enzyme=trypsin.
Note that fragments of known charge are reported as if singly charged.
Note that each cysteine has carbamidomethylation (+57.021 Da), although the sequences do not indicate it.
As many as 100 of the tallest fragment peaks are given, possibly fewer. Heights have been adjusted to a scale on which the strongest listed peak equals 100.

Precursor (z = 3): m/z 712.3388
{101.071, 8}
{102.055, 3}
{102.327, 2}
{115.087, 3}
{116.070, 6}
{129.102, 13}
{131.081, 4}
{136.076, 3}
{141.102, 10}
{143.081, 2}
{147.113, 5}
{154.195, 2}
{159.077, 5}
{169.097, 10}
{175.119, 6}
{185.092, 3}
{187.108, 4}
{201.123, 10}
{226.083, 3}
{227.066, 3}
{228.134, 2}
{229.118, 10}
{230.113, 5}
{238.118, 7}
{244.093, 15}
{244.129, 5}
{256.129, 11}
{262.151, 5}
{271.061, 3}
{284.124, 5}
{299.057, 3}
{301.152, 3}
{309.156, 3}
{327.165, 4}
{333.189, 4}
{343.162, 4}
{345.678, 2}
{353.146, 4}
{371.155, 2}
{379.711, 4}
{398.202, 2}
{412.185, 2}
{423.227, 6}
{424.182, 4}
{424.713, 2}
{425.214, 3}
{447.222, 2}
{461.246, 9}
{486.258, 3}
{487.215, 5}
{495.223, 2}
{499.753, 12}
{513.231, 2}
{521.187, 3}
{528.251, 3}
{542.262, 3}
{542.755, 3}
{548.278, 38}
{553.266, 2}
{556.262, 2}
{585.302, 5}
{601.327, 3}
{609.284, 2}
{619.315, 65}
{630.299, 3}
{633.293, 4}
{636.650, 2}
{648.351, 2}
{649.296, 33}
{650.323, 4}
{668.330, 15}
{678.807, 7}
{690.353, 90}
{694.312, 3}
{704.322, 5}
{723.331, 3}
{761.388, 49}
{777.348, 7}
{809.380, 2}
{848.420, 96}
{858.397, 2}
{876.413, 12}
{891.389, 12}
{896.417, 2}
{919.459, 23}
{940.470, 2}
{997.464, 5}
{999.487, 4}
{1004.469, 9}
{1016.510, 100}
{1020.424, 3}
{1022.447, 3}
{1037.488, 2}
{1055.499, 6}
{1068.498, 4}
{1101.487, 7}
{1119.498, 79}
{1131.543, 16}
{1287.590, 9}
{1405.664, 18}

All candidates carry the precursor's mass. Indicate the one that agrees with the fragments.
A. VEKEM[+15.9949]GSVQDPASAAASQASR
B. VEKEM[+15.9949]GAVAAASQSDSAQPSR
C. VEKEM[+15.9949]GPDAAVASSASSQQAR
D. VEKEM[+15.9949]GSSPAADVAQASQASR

Selected: A, VEKEM[+15.9949]GSVQDPASAAASQASR.

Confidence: 0.99
Matched peaks: 101.071 immonium Q | 102.055 immonium E | 115.087 internal AA-CO | 131.081 internal AS-CO | 141.102 internal PA-CO | 143.081 internal AA | 159.077 internal AS | 169.097 internal PA | 175.119 y1 | 187.108 internal SV | 201.123 a2 | 228.134 internal VQ | 229.118 b2 | 230.113 internal ASA | 238.118 internal PAS-H2O | 244.093 internal QD | 244.129 internal GSV | 256.129 internal PAS | 262.151 y2 | 284.124 internal DPA | 301.152 y6-H2O(2+) | 327.165 internal PASA | 333.189 y3 | 343.162 internal VQD | 345.678 y7(2+) | 371.155 internal DPAS | 398.202 internal PASAA | 412.185 internal QDPA | 424.713 y9(2+) | 461.246 y4 | 486.258 b4 | 499.753 y11-H2O(2+) | 548.278 y5 | 619.315 y6 | 630.299 y13(2+) | 633.293 b5 | 678.807 b13-H2O(2+) | 690.353 y7 | 723.331 b14(2+) | 761.388 y8 | 777.348 b7 | 848.420 y9 | 858.397 b8-H2O | 876.413 b8 | 919.459 y10 | 940.470 b9-CH4SO | 999.487 y11-NH3 | 1004.469 b9 | 1016.510 y11 | 1055.499 b10-CH4SO | 1101.487 b10-H2O | 1119.498 b10 | 1131.543 y12 | 1287.590 b12